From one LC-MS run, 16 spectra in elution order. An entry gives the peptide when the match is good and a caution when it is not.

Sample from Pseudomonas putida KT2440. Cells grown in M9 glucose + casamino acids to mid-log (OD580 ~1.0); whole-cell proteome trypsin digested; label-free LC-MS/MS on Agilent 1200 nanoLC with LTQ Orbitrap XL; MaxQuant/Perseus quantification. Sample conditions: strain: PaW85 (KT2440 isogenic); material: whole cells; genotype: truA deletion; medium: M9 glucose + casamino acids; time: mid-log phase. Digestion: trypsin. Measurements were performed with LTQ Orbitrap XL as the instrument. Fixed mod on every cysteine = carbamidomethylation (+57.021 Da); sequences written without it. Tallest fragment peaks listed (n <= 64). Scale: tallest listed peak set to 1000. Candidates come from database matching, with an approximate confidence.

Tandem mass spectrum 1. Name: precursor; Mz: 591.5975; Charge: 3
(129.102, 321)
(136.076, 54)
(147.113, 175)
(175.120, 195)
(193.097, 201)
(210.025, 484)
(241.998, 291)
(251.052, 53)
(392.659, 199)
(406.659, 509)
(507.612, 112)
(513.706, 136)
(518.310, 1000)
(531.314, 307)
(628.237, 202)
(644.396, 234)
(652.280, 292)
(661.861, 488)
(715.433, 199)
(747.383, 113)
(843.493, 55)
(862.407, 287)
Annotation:
ion	m/z
y1	175.120
b7(2+)	406.659
b9(2+)	513.706
y4	518.310
b11(2+)	628.237
b6	652.280
y6	747.383
y7	862.407
Peptide candidates:
* N[Deamidated]GGREHCVDNDPVFR: 85%
Elemental formula: C72H109N25O26S
Theoretical neutral mass: 1771.7696 Da
Intensity explained: 46%
Bond coverage: 6 of 14

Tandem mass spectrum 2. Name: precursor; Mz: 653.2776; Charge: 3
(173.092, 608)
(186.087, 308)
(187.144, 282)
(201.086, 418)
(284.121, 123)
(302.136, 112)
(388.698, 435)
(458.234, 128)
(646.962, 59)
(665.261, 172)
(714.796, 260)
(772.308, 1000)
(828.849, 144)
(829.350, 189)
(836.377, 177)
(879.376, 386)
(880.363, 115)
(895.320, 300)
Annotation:
ion	m/z
a2	173.092
b2	201.086
b3-H2O	284.121
b3	302.136
y10(2+)	665.261
y11(2+)	714.796
y12(2+)	772.308
y13(2+)	828.849
y13(2+) iso1	829.350
y14(2+)	879.376
y7	895.320
Peptide candidates:
* AETIDVYRDPNCGCCK: 90%
Elemental formula: C78H124N24O29S3
Theoretical neutral mass: 1956.8128 Da
Intensity explained: 71%
Bond coverage: 6 of 15

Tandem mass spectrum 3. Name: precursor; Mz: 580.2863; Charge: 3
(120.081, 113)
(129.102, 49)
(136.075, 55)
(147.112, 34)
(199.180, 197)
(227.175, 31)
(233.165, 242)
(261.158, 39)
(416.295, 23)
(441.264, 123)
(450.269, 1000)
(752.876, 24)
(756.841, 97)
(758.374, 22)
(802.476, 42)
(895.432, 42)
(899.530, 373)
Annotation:
ion	m/z
y1-H2O	129.102
Y immonium	136.075
y1	147.112
a2	199.180
b2	227.175
y12(2+)	756.841
y6	758.374
y7	895.432
Peptide candidates:
* IICTENIHYGEYVK: 90%
Elemental formula: C78H119N19O24S
Theoretical neutral mass: 1737.8396 Da
Intensity explained: 21%
Bond coverage: 4 of 13

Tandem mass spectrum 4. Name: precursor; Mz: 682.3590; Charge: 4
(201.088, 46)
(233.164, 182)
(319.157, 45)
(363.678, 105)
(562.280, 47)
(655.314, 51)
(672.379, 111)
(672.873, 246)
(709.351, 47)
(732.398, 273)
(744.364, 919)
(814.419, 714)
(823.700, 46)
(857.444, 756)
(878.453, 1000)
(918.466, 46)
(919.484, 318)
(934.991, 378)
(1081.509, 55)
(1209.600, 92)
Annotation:
ion	m/z
b8-H2O(2+)	363.678
b7-H2O	655.314
y12(2+)	709.351
b8	744.364
y14(2+)	814.419
b9	857.444
y16(2+)	878.453
y17(2+)	934.991
y9	1081.509
y10	1209.600
Peptide candidates:
* RAAGETSALLGAPIAHKDLFCTNGVR at M+1: 90%
Elemental formula: C117H193N37O36S
Theoretical neutral mass: 2724.4130 Da
Intensity explained: 75%
Bond coverage: 7 of 25

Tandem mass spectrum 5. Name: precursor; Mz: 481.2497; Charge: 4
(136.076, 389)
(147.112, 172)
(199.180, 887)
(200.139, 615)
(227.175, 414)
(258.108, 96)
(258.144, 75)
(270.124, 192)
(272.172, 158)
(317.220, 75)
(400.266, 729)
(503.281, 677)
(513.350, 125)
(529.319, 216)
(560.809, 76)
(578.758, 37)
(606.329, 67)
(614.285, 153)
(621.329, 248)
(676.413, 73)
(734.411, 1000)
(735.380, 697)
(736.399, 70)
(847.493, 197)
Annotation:
ion	m/z
Y immonium	136.076
y1	147.112
y3	400.266
y8-H2O(2+)	503.281
y4	513.350
y9(2+)	560.809
b9-H2O(2+)	578.758
b10-H2O(2+)	614.285
y5	676.413
Peptide candidates:
* QWTTFHPEFAYLPRK at M+1: 90%
Elemental formula: C93H129N23O22
Theoretical neutral mass: 1919.9683 Da
Intensity explained: 33%
Bond coverage: 5 of 14

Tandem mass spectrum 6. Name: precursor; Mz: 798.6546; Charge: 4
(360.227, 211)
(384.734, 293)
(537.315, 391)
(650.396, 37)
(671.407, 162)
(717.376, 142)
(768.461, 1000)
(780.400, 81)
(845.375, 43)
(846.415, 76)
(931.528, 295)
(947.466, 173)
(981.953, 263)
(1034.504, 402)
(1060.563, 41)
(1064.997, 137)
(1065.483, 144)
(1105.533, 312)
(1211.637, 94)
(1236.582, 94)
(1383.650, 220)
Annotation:
ion	m/z
y7(2+)	384.734
y6	671.407
y7	768.461
b9	845.375
y8	931.528
b19(2+)	981.953
b21-H2O(2+)	1064.997
b21-NH3(2+)	1065.483
Peptide candidates:
* FPN[Deamidated]GNAAATPFVDKDITSDPSIYPPAEVKK at M+1: 50%
* FPNGN[Deamidated]AAATPFVDKDITSDPSIYPPAEVKK at M+1: 10%

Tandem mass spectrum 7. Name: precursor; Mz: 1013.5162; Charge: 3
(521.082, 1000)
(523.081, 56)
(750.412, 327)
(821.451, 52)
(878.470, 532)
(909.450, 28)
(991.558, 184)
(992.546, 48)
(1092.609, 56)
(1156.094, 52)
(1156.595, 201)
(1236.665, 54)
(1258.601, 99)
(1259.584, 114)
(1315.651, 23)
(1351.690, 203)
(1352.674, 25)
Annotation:
ion	m/z
y6	750.412
y7	821.451
y8	878.470
y9	991.558
y10	1092.609
y12	1236.665
y13	1351.690
Peptide candidates:
* IYPVHEFQESTLQLDGSTLGAPITTYR at M+2: 90%
Elemental formula: C137H210N34O44
Theoretical neutral mass: 3035.5240 Da
Intensity explained: 46%
Bond coverage: 7 of 26

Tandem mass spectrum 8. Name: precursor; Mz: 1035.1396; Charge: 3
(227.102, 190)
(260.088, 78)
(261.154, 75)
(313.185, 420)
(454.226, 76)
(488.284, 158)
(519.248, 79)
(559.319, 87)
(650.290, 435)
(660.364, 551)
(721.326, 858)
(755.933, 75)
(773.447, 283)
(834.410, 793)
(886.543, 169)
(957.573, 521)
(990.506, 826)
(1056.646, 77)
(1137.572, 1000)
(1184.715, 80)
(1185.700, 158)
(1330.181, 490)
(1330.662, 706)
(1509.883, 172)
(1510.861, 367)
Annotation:
ion	m/z
y4	519.248
y5	650.290
y6	721.326
y7	834.410
y9	990.506
y10	1137.572
Peptide candidates:
* ATSMSYAYTDKNSEESSIFGVLAMTNER at M+1: 60%

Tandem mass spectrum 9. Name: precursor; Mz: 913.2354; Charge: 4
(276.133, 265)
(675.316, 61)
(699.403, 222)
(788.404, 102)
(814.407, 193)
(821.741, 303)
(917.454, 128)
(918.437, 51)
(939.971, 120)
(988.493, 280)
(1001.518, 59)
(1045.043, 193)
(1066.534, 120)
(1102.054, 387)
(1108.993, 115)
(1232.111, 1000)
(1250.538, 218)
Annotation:
ion	m/z
y6	699.403
b14(2+)	814.407
b17(2+)	939.971
b18(2+)	988.493
y9	1001.518
b19(2+)	1045.043
Peptide candidates:
* EFLRGEYAAGKEIYPPGPLIFNALNSTPLDQVK at M+2: 60%

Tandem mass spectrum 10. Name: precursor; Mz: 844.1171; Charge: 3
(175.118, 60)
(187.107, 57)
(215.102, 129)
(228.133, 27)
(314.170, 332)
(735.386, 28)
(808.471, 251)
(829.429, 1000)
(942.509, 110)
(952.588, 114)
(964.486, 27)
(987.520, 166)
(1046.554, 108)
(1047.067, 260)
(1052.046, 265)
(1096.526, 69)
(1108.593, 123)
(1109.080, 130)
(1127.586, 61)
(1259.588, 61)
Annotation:
ion	m/z
y1	175.118
a2	187.107
b2	215.102
b3	314.170
y15(2+)	808.471
y9	952.588
y18(2+)	987.520
y19(2+)	1052.046
y20(2+)	1108.593
Peptide candidates:
* VDVLEDENPGAFYKGPLALLVNR at M+1: 90%
Elemental formula: C115H181N29O35
Theoretical neutral mass: 2528.3275 Da
Intensity explained: 44%
Bond coverage: 7 of 22

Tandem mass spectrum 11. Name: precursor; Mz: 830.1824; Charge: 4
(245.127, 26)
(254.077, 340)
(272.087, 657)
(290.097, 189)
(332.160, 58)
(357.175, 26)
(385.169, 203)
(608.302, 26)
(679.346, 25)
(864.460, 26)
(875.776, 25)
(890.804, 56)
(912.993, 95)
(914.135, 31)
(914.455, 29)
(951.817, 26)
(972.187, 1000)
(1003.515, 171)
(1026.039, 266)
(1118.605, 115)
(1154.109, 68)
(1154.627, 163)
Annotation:
ion	m/z
internal PF	245.127
b3-H2O	272.087
b3	290.097
internal PFS	332.160
internal DIQ	357.175
b4-H2O	385.169
internal PFSYL	608.302
internal PFSYLA	679.346
y16(2+)	864.460
y25(3+)	890.804
y17(2+)	912.993
y27(3+)	972.187
y19(2+)	1026.039
y21(2+)	1118.605
y22(2+)	1154.109
Peptide candidates:
* DSSIPFSYLAGKPEPVGYSHDIQLAVVDALK at M+1: 90%
Elemental formula: C152H234N36O47
Theoretical neutral mass: 3315.7027 Da
Intensity explained: 78%
Bond coverage: 8 of 30

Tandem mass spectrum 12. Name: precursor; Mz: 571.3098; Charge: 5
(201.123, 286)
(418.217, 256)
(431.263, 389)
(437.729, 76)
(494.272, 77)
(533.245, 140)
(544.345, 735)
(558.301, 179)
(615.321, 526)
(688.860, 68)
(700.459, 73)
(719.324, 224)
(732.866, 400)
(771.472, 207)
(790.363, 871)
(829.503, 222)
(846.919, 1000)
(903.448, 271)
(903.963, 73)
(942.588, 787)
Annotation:
ion	m/z
y2-NH3	201.123
y5	431.263
y6	544.345
b13(2+)	732.866
y8	771.472
b15(2+)	846.919
Peptide candidates:
* VSAVLQHVHSNYEIDLFQNLLAAAAK at M+1: 60%

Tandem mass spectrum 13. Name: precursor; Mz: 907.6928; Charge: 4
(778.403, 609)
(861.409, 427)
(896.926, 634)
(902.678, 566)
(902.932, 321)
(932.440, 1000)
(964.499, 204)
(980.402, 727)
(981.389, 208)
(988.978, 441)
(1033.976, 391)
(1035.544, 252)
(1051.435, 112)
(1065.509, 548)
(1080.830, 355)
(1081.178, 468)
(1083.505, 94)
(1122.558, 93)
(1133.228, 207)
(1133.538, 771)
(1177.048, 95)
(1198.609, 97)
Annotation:
ion	m/z
y6	778.403
precursor-H2O(4+)	902.932
y8	964.499
y9	1035.544
b19(2+)	1065.509
y10	1198.609
Peptide candidates:
* MQADFWNDKRPAGVPSTIDIN[Deamidated]AYASVVEVFER at M+1: 45%
* MQADFWN[Deamidated]DKRPAGVPSTIDINAYASVVEVFER at M+1: 5%
* MQADFWNDKRPAGVPSTIDINAYASVVEVFER at M+2: 5%
Deamidation and a 13C precursor both add about 1 Da.

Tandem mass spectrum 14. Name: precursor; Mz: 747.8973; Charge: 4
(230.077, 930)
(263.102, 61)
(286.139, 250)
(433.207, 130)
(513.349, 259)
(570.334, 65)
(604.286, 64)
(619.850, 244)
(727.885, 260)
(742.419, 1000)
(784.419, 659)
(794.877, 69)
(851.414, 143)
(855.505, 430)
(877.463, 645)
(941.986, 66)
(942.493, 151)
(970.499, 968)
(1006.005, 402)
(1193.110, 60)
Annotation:
ion	m/z
internal GGD	230.077
internal DF	263.102
b3	286.139
b4	433.207
y4	513.349
y7	742.419
y8	855.505
y17-NH3(2+)	970.499
Peptide candidates:
* VADFVAWQIERPADLAYWLGGDLPKR at M+2: 60%

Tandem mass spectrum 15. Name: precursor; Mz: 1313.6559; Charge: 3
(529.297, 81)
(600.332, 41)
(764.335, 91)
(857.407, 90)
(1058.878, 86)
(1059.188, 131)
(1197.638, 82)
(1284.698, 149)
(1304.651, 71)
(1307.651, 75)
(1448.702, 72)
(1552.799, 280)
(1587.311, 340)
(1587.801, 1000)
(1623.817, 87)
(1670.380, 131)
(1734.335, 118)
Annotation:
ion	m/z
y5	529.297
y6	600.332
b7	764.335
y12	1284.698
y14	1552.799
y29(2+)	1587.311
y29(2+) iso1	1587.801
y15	1623.817
y31-H2O(2+)	1670.380
Peptide candidates:
* AYEDTALPIGHNQTISQPFMVAHMSELLLEAGPLDK at M+2: 45%
* AYEDTALPIGHN[Deamidated]QTISQPFMVAHMSELLLEAGPLDK at M+1: 10%
Deamidation and a 13C precursor both add about 1 Da.

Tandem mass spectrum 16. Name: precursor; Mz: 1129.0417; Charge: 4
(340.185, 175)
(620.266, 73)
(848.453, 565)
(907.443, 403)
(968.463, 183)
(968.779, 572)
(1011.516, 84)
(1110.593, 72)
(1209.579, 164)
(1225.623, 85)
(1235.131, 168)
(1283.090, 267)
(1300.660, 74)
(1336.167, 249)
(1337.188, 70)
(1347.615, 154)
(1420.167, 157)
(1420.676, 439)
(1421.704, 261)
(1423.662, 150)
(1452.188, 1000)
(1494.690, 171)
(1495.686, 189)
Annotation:
ion	m/z
internal PIE	340.185
y7	848.453
y16(2+)	907.443
y25(3+)	968.463
y8	1011.516
y9	1110.593
y10	1225.623
b13	1423.662
y25(2+)	1452.188
b14	1494.690
b14 iso1	1495.686
Peptide candidates:
* IAPIFYNTMEDAGALPIEFDCTNLGM[Oxidation]GDVIDVYPYKGEVR at M+3: 55%